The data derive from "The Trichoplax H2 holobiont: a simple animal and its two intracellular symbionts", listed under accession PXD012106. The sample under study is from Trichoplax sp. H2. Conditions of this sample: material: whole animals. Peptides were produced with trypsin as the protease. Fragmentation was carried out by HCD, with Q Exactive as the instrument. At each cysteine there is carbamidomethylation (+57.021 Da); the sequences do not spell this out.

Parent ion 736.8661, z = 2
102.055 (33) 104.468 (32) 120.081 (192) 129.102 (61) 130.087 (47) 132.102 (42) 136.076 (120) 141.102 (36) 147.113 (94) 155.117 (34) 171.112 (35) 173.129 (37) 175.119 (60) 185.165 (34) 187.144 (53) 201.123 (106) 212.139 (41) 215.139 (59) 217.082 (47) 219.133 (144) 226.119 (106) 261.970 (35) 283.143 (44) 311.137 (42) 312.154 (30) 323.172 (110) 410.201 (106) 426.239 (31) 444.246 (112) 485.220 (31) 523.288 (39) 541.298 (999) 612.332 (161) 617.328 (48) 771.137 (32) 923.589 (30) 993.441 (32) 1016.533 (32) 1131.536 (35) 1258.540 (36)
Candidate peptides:
- LSEEMTGLAPPQSL (prob. 90%)
Formula: C63H105N15O23S | Matched intensity: 63% | Bond coverage: 6 of 13
Interpreted peaks: 102.06 = E immonium | 132.10 = y_1 | 171.11 = internal GL | 173.13 = a_2 | 201.12 = b_2 | 217.08 = internal SE | 219.13 = y_2 | 226.12 = internal PQ | 312.15 = b_3-H2O | 323.17 = internal PPQ | 410.20 = internal PPQS | 426.24 = y_4-H2O | 444.25 = y_4 | 523.29 = y_5-H2O | 541.30 = y_5 | 612.33 = y_6